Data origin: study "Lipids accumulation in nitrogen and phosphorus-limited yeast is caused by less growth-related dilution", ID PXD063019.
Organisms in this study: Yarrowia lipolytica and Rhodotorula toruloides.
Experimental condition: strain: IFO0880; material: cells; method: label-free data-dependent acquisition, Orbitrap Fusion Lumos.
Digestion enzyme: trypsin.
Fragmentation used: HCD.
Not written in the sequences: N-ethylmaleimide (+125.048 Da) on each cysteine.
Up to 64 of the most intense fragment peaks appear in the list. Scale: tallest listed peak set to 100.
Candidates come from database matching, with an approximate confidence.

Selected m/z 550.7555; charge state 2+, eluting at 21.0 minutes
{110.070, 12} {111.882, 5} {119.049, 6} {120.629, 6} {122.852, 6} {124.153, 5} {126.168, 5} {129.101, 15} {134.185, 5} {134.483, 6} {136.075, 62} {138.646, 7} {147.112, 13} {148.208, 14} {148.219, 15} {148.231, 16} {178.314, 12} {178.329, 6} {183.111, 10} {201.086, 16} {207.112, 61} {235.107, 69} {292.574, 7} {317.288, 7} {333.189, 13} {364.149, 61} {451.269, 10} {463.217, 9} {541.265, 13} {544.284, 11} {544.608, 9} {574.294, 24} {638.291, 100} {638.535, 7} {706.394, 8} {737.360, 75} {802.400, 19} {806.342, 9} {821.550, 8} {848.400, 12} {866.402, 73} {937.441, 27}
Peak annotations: 136.075: imm. Y, 201.086: int(AE), 207.112: a2, 235.107: b2, 333.189: y3, 364.149: b3, 463.217: b4, 574.294: y6-CH4SO, 638.291: y6, 737.360: y7, 802.400: y8-CH4SO, 848.400: y8-H2O, 866.402: y8, 937.441: y9
Likeliest peptide: YAEVSAM[Oxidation]TGR
Conf.: 99%
Next best: nothing close
Formula: C45H73N13O17S
Monoisotopic mass: 1099.4968 Da
Mass error: -0.3 ppm
Intensity explained: 71%
Backbone bonds with an ion: 5 of 9
Precursor neutral mass: 1099.496 Da